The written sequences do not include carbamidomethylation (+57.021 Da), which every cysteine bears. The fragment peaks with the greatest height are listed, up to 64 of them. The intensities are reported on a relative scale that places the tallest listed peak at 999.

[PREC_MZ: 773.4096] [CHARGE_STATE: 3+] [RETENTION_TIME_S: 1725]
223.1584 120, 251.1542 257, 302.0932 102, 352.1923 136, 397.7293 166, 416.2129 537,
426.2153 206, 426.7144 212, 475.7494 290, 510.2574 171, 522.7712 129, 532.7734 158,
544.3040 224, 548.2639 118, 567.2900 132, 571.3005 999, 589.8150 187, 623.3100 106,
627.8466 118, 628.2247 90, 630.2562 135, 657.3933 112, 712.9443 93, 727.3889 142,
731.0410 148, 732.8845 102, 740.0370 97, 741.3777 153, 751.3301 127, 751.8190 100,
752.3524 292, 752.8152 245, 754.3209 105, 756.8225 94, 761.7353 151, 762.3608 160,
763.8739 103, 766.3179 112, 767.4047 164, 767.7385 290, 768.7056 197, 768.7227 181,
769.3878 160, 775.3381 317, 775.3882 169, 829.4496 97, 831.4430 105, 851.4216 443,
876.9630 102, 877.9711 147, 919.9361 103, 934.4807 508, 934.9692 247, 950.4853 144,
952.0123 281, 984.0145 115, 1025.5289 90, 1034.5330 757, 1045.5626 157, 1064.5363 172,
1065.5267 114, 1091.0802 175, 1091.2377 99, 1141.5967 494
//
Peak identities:
y_4: 416.2129
y_5: 544.3040
y_6: 657.3933
y_7(2+): 397.7293
y_9(2+): 522.7712
y_10: 1141.5967
y_10(2+): 571.3005
y_11(2+): 627.8466
y_16(2+): 876.9630
y_17(2+): 934.4807
y_18(2+): 984.0145
y_19(2+): 1034.5330
y_20(2+): 1091.0802
b_2: 251.1542
b_3: 352.1923
b_6: 623.3100
b_7: 752.3524
b_8: 851.4216
b_8(2+): 426.2153
b_9: 950.4853
b_9(2+): 475.7494
b_10: 1064.5363
b_10(2+): 532.7734
b_17(2+): 952.0123
y_19-H2O(2+): 1025.5289
a_2: 223.1584
prec-H2O(3+): 767.4047
prec-NH3(3+): 767.7385
b_8(2+) 13C: 426.7144
Top candidate: HITVN(deam)GEVVNIPSYHLKPGDK
Conf.: firm, 98%
Monoisotopic mass: 2317.2066 Da
Mass error: +0.1 ppm
Explained intensity: 61%
Backbone bonds with an ion: 16 of 20
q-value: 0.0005
From protein: Small ribosomal subunit protein uS4 (rpsD, A0A1G5J9B9)
Position in protein: 119-139
Measured neutral mass: 2317.207 Da

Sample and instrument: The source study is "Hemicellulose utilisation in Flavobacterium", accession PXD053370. Taxonomy: Flavobacterium sp. F52. Sample conditions: strain: DSM2064 (UW101); material: whole cells; medium: minimal A medium with xyloglucan. Cleaved with trypsin. The instrument was Orbitrap Fusion.